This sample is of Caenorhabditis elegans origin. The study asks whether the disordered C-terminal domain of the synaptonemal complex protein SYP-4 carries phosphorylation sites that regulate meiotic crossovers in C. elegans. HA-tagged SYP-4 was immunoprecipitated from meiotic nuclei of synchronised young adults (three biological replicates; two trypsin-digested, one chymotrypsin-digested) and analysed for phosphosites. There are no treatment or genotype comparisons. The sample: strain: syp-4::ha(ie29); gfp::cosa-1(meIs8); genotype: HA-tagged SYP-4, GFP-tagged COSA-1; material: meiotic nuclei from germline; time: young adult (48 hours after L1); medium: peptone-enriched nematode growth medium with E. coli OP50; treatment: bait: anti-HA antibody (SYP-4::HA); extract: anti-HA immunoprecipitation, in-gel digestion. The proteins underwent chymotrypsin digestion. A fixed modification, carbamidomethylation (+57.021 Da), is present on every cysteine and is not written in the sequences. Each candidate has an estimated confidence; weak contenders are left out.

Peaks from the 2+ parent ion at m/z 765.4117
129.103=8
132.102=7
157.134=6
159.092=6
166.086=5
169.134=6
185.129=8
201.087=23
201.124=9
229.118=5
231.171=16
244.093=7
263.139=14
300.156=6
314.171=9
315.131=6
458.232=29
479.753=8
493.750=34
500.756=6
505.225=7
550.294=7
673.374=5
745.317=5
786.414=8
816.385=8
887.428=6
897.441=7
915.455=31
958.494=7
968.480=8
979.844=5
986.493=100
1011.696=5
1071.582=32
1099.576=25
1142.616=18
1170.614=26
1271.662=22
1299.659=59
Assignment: VSRESLNEAIAEVL (99%)
Modifications: none
Molecular formula: C65H112N18O24
Precursor error: -0.5 ppm
Intensity explained: 85%
Cleavages seen: 7 of 13
From protein: Large ribosomal subunit protein uL1 (rpl-10a, Q9N4I4)
Position in protein: 4-17
Specificity: one end was not made by the enzyme
Explained peaks: y1 132.102, int. AI-CO 157.134, int. AI 185.129, int. EA 201.087, int. SL 201.124, int. EV 229.118, y2 231.171, int. NE 244.093, int. AEV 300.156, int. EAI 314.171, int. NEA 315.131, b8++ 458.232, b9++ 493.750, b10++ 550.294, b7 786.414, b8-H2O 897.441, b8 915.455, a9 958.494, b9-H2O 968.480, b9 986.493, a10 1071.582, b10 1099.576, a11 1142.616, b11 1170.614, a12 1271.662, b12 1299.659